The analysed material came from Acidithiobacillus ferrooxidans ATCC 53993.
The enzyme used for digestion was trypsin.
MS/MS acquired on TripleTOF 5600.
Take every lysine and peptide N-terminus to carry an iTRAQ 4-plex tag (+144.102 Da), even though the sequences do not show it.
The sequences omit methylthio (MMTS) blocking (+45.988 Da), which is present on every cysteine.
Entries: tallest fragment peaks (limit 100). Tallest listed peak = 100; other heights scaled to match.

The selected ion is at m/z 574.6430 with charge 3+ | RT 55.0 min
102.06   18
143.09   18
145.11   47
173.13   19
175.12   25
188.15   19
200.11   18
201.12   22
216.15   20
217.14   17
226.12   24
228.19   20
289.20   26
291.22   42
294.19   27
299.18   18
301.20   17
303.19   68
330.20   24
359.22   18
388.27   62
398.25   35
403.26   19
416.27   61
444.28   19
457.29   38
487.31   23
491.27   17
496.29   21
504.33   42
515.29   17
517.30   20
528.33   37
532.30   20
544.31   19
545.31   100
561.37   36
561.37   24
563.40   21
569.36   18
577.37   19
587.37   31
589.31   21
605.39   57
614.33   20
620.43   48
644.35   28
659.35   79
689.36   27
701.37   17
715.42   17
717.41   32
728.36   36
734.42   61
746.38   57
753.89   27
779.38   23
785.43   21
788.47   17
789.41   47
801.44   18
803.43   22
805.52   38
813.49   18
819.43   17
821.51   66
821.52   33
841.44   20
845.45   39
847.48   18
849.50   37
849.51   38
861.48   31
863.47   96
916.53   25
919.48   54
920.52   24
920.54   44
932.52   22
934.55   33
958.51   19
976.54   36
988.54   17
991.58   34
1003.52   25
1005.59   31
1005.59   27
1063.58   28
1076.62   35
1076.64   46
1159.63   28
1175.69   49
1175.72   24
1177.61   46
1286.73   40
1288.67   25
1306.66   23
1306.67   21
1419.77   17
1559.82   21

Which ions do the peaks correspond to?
{"y3": 504.33, "y4": 605.39, "y5": 734.42, "y6": 863.47, "y7": 976.54, "y8": 1063.58, "y8^2": 532.30, "y9": 1177.61, "y9^2": 589.31, "y10": 1306.67, "y11": 1419.77, "y12^2": 753.89, "b3": 416.27, "b4": 545.31, "b5": 659.35, "b6": 746.38, "y3-NH3": 487.31, "y4-H2O": 587.37, "y4-H2O^2": 294.19, "y5-NH3": 717.41, "y6-H2O": 845.45, "y9-H2O": 1159.63, "y10-H2O": 1288.67, "y11-H2O^2": 701.37, "b3-H2O": 398.25, "b6-H2O": 728.36, "b7-H2O": 841.44, "a1": 188.15, "a3": 388.27}

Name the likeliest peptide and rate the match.
ASLENSLEETKGR - 99%

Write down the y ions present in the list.
y3, y4, y5, y6, y7, y8, y9, y10, y11 and y12.

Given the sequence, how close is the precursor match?
We calculate m/z 574.6472, so the error is -7.4 ppm.